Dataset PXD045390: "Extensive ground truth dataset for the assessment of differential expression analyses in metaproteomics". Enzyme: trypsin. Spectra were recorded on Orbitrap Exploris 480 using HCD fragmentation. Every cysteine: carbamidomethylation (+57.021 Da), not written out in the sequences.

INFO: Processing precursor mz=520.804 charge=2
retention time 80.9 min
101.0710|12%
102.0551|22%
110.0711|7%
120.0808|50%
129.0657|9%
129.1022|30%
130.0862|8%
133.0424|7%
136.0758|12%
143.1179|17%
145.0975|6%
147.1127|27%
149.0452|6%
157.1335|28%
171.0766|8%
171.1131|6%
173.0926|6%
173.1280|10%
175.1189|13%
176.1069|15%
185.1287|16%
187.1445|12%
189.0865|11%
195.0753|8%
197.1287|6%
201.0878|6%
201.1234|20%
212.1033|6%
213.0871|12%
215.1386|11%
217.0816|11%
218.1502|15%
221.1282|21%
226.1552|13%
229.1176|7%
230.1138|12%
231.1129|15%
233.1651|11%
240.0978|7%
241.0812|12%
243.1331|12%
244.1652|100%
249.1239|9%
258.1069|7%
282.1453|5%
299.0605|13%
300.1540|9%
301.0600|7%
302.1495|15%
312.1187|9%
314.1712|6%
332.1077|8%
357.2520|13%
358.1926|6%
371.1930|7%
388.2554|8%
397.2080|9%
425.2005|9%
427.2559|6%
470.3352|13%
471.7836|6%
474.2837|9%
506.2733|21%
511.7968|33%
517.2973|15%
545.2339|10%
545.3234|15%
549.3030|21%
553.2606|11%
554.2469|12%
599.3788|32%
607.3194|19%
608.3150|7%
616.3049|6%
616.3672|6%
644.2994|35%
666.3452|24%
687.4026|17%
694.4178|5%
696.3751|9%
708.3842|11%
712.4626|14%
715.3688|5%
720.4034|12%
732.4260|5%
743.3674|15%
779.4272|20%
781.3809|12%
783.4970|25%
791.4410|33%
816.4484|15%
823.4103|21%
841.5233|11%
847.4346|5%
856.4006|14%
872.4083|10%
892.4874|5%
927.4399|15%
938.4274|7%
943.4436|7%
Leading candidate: QEALELLPK
Assignment confidence: 0.99
Molecular formula: C47H81N11O15 | Explained intensity: 35% | Bond coverage: 7 of 8 | Organism: Rhizobium johnstonii | Neutral mass: 1039.593 Da | Residues whose order the peaks leave open: Q1-E2
Peak labels: y1 = 147.1127; y2 = 244.1652; y3 = 357.2520; y4 = 470.3352; y5 = 599.3788; y6 = 712.4626; y7 = 783.4970; b2 = 258.1069; y1-H2O = 129.1022; y1-NH3 = 130.0862; y2-H2O = 226.1552; b2-H2O = 240.0978; b2-NH3 = 241.0812; b3-NH3 = 312.1187; b4-NH3 = 425.2005; b5-H2O = 553.2606; b5-NH3 = 554.2469; b6-H2O = 666.3452; b7-H2O = 779.4272; a1 = 101.0710; a2 = 230.1138; prec-H2O²⁺ = 511.7968; EAL internal = 314.1712; ALEL internal = 427.2559; immonium E = 102.0551
Probable co-eluting peptide: TGDRDVVEAVEAVAK, 3+, precursor 520.27. Ions: y2 = 218.1502; y4 = 388.2554; y5 = 517.2973; b5 = 545.2339; y6 = 616.3672; b6 = 644.2994; y7 = 687.4026; b7 = 743.3674; y8 = 816.4484; b8 = 872.4083; b9 = 943.4436